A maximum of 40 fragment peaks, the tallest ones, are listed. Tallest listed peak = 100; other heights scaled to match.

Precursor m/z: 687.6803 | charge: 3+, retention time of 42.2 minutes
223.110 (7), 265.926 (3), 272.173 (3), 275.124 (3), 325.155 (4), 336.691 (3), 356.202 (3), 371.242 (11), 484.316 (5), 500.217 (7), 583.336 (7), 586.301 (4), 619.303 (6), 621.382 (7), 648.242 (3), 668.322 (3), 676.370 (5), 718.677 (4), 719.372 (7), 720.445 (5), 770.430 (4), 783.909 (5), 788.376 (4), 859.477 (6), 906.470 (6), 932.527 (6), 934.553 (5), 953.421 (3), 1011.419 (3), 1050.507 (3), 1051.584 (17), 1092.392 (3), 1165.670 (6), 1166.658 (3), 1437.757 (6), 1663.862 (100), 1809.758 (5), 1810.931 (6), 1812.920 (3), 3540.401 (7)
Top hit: SYFPESWLW[Oxidation]EVHLVPR [0.70]
Precursor neutral mass: 2060.019 Da
Ion assignments:
* 272.173 = y2 +PR
* 371.242 = y3 +V
* 484.316 = y4 +L
* 621.382 = y5 +H
* 720.445 = y6 +V
* 1051.584 = y8 +W[Oxidation]E
* 1437.757 = y11 +SWL
* 719.372 = y11^2+
* 783.909 = y12^2+ +E
* 1663.862 = y13 +P
* 1810.931 = y14 +F
* 223.110 = a2
* 500.217 = PESW internal

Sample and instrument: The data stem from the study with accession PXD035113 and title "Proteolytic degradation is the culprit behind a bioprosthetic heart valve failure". Organism(s): Homo sapiens. The digesting enzyme was trypsin. Instrument of acquisition: maXis.